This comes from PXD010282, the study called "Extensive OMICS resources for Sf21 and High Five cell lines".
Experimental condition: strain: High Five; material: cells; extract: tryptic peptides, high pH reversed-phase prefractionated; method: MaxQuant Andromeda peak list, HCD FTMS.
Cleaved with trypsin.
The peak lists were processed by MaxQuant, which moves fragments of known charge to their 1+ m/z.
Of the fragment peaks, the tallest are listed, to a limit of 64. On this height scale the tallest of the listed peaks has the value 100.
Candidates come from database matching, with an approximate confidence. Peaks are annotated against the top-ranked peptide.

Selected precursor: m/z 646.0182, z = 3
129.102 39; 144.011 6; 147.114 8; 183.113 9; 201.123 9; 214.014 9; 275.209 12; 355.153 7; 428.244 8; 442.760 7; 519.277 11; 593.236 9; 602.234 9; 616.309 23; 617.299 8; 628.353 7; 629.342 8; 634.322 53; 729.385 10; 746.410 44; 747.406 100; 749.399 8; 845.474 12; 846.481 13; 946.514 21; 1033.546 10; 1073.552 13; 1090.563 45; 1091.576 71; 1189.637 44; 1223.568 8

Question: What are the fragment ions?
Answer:
147.114: y1 +K
275.209: y2 +K
519.277: y4 +ED
746.410: y6 +NI
845.474: y7 +V
946.514: y8 +T
1033.546: y9 +S
1090.563: y10 +G
1189.637: y11 +V
634.322: b6
747.406: b7 +I
846.481: b8 +V
1091.576: b11 +GST
129.102: y1-H2O
183.113: b2-NH3
616.309: b6-H2O
617.299: b6-NH3
729.385: b7-H2O
1073.552: b11-H2O
201.123: int. TV

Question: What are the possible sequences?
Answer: KAFGETIVGSTVNIEDKK (almost certain, 99%)

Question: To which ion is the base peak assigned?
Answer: Peak at m/z 747.406, assigned b7: the first 7 residues (KAFGETI), charge 1+.

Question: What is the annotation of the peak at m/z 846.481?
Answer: m/z 846.481: b8, the first 8 residues (KAFGETIV), charge 1+.

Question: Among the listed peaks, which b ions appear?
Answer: b6, b7, b8 and b11.